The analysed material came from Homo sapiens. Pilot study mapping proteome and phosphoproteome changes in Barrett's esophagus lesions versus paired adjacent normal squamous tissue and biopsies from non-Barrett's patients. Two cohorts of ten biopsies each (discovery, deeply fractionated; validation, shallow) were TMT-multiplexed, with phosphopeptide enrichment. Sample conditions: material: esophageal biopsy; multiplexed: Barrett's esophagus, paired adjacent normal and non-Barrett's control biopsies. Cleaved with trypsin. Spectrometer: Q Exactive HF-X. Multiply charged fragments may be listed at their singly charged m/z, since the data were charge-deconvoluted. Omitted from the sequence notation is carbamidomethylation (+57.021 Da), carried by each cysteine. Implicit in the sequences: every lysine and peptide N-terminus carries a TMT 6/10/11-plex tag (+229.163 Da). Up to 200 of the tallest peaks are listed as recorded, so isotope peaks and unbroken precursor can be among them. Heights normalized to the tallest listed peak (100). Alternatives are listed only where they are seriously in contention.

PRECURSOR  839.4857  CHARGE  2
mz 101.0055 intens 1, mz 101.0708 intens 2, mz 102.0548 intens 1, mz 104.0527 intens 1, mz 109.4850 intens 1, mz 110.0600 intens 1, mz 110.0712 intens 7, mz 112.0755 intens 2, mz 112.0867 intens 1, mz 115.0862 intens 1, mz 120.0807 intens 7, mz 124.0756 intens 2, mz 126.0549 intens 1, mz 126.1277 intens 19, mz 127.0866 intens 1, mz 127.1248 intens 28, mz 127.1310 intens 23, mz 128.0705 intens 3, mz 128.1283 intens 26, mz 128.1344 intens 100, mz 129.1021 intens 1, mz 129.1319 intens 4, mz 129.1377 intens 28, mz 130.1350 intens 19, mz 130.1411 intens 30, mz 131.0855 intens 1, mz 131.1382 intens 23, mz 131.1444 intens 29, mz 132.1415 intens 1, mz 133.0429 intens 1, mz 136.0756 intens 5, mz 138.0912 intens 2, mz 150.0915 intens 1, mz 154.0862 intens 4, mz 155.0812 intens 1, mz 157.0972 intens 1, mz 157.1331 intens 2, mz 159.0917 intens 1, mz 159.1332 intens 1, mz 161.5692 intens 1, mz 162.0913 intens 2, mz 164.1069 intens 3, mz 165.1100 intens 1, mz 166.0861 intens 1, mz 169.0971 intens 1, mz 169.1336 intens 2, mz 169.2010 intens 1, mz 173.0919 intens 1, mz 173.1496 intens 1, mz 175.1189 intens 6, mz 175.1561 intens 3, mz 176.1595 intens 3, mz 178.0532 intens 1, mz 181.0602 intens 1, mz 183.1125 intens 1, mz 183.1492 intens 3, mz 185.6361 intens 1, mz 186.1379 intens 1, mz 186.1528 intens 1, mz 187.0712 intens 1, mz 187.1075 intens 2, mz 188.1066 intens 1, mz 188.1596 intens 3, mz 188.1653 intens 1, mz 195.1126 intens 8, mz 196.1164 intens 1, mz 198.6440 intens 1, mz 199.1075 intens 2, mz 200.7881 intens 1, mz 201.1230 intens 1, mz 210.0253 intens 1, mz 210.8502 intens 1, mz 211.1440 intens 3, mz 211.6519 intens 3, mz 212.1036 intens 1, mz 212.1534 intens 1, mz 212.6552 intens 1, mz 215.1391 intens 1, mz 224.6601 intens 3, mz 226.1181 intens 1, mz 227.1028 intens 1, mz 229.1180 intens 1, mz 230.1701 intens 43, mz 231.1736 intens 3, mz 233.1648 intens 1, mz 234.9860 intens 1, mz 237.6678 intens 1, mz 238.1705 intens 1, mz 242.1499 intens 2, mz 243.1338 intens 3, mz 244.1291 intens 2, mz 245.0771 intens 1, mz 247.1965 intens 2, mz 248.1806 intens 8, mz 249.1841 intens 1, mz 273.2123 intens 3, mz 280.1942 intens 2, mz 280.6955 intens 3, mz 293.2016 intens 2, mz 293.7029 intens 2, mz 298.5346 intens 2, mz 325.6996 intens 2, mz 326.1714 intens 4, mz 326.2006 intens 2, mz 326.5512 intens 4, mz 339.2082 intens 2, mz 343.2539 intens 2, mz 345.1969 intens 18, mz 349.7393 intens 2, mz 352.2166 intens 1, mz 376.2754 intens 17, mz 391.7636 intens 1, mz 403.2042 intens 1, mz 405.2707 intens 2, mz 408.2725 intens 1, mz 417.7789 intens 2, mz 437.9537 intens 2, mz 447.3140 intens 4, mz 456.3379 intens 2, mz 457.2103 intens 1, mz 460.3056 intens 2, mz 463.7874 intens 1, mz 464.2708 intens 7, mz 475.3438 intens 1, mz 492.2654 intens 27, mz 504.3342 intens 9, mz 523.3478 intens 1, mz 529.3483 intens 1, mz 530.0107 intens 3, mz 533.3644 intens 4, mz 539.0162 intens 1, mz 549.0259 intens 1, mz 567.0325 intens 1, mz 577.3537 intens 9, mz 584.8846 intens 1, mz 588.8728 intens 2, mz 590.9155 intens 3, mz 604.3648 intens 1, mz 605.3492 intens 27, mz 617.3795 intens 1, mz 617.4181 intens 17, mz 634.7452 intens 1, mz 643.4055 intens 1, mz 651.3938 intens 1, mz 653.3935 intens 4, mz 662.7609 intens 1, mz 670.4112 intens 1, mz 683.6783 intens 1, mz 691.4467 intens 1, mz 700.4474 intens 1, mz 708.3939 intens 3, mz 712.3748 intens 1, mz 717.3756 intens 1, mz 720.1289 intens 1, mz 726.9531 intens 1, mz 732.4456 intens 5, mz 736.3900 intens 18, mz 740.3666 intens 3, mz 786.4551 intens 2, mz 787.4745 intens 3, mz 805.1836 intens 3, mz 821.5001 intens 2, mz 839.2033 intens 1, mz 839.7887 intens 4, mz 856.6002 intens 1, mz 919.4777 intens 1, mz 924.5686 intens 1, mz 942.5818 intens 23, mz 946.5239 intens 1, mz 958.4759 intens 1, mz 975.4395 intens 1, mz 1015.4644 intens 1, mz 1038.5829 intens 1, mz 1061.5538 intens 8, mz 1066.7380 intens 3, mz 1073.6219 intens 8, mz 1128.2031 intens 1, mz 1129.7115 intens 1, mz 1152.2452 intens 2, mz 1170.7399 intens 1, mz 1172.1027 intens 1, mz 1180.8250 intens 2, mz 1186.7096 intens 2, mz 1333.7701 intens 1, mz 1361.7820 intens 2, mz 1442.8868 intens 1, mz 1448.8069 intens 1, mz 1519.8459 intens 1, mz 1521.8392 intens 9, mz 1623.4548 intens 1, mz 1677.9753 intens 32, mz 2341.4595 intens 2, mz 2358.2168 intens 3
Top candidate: DFIMPLDLGAK
Estimated probability: 99%
Mods: only the fixed ones | Molecular formula: C72[13C]8H130N14[15N]2O20S | Intensity explained: 71% | Bonds covered: 9 of 10 | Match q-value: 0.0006 | Observed mass: 1676.957 Da | Order not fixed by the main ion series: P5-L6
Peaks accounted for: 104.0527 [Imm-M] | 120.0807 [Imm-F] | 126.1277 [tag reporter] | 127.1248 [tag reporter] | 127.1310 [tag reporter] | 128.1283 [tag reporter] | 128.1344 [tag reporter] | 129.1319 [tag reporter] | 129.1377 [tag reporter] | 130.1350 [tag reporter] | 130.1411 [tag reporter] | 131.1382 [tag reporter] | 131.1444 [tag reporter] | 132.1415 [tag reporter iso1] | 183.1492 [internal PL-CO] | 201.1230 [internal LD-CO] | 211.1440 [internal PL] | 229.1180 [internal LD] | 230.1701 [cleaved tag] | 231.1736 [cleaved tag iso1] | 242.1499 [internal LGA] | 326.1714 [internal PLD] | 345.1969 [b1] | 376.2754 [y1] | 447.3140 [y2] | 457.2103 [internal MPLD] | 464.2708 [a2] | 492.2654 [b2] | 504.3342 [y3] | 577.3537 [a3] | 605.3492 [b3] | 617.4181 [y4] | 708.3939 [a4] | 732.4456 [y5] | 736.3900 [b4] | 924.5686 [y7-H2O] | 942.5818 [y7] | 946.5239 [b6] | 1061.5538 [b7] | 1073.6219 [y8] | 1186.7096 [y9] | 1333.7701 [y10] | 1677.9753 [p]